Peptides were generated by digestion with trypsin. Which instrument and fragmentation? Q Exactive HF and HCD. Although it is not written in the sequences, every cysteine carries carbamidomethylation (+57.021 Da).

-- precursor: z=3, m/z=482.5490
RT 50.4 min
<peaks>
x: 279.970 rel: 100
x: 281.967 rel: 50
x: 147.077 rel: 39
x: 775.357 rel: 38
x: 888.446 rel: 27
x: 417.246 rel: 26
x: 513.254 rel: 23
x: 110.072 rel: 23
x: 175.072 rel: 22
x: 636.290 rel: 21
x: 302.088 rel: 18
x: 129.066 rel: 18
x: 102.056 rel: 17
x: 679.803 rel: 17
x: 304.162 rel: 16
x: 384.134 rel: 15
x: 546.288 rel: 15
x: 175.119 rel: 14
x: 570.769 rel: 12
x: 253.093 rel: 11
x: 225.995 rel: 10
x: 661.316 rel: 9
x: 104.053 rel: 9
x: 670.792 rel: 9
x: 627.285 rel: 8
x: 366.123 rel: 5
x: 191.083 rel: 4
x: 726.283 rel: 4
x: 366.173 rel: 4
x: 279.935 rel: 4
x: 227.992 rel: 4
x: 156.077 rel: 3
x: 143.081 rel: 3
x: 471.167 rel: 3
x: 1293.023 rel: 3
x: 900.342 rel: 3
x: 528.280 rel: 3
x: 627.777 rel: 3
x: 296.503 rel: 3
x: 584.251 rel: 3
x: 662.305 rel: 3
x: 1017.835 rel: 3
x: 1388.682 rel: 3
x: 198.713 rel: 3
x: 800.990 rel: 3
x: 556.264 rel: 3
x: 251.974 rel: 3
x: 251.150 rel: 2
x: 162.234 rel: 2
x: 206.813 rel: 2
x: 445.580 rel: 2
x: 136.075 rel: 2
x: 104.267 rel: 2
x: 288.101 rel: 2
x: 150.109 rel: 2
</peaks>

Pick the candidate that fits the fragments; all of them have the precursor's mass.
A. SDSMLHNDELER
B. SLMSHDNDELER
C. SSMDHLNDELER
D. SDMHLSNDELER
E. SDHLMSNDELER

C, peptide SSMDHLNDELER. A count of matched b and y ions gives 9 for A, 9 for B, 12 for C, 10 for D and 9 for E.

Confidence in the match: confident, 99%
Labelled peaks: {"102.056": "E immonium", "104.053": "M immonium", "110.072": "H immonium", "147.077": "a(2)", "175.072": "b(2)", "175.119": "y(1)", "251.150": "internal HL", "253.093": "internal DH", "288.101": "b(3)-H2O", "304.162": "y(2)", "384.134": "internal MDH", "417.246": "y(3)", "471.167": "internal SMDH", "513.254": "y(8)^2", "528.280": "y(4)-H2O", "546.288": "y(4)", "570.769": "y(9)^2", "627.285": "y(10)-H2O^2", "627.777": "y(10)-NH3^2", "636.290": "y(10)^2", "661.316": "y(5)", "670.792": "y(11)-H2O^2", "679.803": "y(11)^2", "775.357": "y(6)", "888.446": "y(7)"}